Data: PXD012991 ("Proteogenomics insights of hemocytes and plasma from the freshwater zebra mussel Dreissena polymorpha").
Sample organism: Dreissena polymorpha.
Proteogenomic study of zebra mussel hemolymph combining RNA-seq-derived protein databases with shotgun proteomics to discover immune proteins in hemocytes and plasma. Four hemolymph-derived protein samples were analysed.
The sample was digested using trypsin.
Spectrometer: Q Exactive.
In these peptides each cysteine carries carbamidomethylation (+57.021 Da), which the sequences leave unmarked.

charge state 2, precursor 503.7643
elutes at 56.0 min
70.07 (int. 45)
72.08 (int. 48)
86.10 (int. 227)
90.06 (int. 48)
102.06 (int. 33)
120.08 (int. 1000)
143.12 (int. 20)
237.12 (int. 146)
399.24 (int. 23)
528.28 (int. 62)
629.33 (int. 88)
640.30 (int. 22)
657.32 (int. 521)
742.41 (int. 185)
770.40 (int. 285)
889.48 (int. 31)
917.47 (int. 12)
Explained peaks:
- y1+ +A, 90.06
- y2+ +F, 237.12
- b3+ +RIE, 399.24
- b4+ +E, 528.28
- b5+ +E, 657.32
- b6+ +L, 770.40
- b7+ +F, 917.47
- b5-NH3+, 640.30
- a5+, 629.33
- a6+, 742.41
- a7+, 889.48
- immonium L/I, 86.10
- immonium E, 102.06
- immonium F, 120.08
Proposed peptides:
- RIEEELFA, 99%
Modifications: none
Formula: C45H71N11O15
Mass error: +0.9 ppm
Matched intensity: 96%
Cleavages seen: 5 of 7
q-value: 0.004
Taxon: Dreissena polymorpha
Observed mass: 1005.514 Da
Peptide ends: one end was not made by the enzyme
Stretches of unproven order: R1-E3